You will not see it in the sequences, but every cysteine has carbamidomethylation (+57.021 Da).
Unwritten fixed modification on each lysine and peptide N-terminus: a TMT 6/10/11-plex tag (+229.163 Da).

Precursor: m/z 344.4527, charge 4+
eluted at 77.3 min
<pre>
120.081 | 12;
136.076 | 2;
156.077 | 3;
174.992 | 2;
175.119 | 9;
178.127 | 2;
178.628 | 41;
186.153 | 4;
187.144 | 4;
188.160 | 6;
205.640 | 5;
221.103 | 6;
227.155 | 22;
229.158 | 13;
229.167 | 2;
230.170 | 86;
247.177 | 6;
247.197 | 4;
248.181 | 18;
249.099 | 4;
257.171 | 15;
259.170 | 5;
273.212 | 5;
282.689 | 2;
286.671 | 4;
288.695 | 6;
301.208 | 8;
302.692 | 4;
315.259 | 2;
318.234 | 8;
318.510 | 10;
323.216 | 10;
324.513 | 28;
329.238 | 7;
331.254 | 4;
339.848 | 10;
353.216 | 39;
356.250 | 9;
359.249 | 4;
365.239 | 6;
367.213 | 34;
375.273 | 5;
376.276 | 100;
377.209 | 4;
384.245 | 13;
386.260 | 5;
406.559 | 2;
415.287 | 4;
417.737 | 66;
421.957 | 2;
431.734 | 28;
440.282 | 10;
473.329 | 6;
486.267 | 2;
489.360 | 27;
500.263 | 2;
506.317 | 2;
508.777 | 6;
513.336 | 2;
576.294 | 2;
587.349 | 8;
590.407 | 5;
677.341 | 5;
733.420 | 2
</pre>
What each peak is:
120.081,imm. F
229.158,b2²⁺
230.170,whole tag
257.171,y2²⁺
273.212,a1
301.208,b1
302.692,b3²⁺
359.249,y1-NH3
367.213,b4²⁺
376.276,y1
377.209,y4-H2O²⁺
431.734,b5²⁺
440.282,b2-NH3
500.263,b6²⁺
513.336,y2
587.349,b3-NH3
733.420,b4
Putative IDs:
1. ARFEEHK (firm, 99%)
PTMs: only the fixed ones; Theoretical neutral mass: 1373.7821 Da; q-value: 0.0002; Measured neutral mass: 1373.782 Da; Residues whose order the peaks leave open: none

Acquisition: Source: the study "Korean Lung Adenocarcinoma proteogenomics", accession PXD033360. The analysed material came from Homo sapiens. Sample conditions: material: lung tissue; clinical group: never-smoker lung adenocarcinoma without EGFR or ALK alteration; extract: tryptic peptides, high-pH reversed-phase fraction, global proteome; fraction: 16. Cleaved with trypsin. The spectra come from Q Exactive, and fragmentation was by HCD.